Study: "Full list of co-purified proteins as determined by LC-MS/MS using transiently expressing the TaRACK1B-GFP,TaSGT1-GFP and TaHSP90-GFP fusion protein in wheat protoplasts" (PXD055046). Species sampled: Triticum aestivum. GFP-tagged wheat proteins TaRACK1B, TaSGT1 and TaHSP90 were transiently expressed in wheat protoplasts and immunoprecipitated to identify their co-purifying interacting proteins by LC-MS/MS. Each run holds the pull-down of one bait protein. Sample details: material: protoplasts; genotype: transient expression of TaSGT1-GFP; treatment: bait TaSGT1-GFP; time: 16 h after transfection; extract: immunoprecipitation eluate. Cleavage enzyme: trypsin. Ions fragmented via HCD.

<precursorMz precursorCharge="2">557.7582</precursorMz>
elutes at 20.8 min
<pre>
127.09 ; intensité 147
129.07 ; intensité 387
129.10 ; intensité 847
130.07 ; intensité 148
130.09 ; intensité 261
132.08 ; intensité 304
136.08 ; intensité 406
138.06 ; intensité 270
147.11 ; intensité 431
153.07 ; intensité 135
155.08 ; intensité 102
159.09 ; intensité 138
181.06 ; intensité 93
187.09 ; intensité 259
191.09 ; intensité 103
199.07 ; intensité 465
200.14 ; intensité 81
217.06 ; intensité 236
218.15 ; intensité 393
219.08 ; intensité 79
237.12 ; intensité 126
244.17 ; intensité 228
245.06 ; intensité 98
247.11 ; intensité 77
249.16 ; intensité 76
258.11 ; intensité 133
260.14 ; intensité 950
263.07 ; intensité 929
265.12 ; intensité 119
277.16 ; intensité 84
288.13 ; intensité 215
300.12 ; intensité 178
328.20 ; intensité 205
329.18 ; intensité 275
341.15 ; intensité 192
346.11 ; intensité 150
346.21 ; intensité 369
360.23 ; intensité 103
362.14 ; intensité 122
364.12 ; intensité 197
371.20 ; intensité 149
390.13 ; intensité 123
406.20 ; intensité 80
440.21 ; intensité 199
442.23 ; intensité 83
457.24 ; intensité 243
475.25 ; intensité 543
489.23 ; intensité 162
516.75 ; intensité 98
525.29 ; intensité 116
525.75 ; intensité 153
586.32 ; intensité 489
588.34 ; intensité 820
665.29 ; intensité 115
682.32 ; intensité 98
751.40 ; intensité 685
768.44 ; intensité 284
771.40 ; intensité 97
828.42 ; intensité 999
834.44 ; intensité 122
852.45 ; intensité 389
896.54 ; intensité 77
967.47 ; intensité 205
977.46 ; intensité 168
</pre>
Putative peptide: M(ox)DTYLEQAK [near certain, 99%]
Modified residues: oxidation on M1; Monoisotopic mass: 1113.5012 Da; Error: +0.6 ppm; Bond coverage: 8 of 8; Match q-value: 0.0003; Precursor neutral mass: 1113.502 Da; Order not fixed by the main ion series: none
Peak identities:
  129.10 y1-H2O
  130.09 y1-NH3
  136.08 Y immonium
  147.11 y1
  199.07 b2-CH4SO
  200.14 y2-H2O
  218.15 y2
  245.06 b2-H2O
  263.07 b2
  300.12 b3-CH4SO
  328.20 y3-H2O
  329.18 y3-NH3
  346.11 b3-H2O
  346.21 y3
  364.12 b3
  371.20 int. LEQ
  406.20 int. YLE
  442.23 int. LEQA
  457.24 y4-H2O
  475.25 y4
  588.34 y5
  751.40 y6
  834.44 y7-H2O
  852.45 y7
  967.47 y8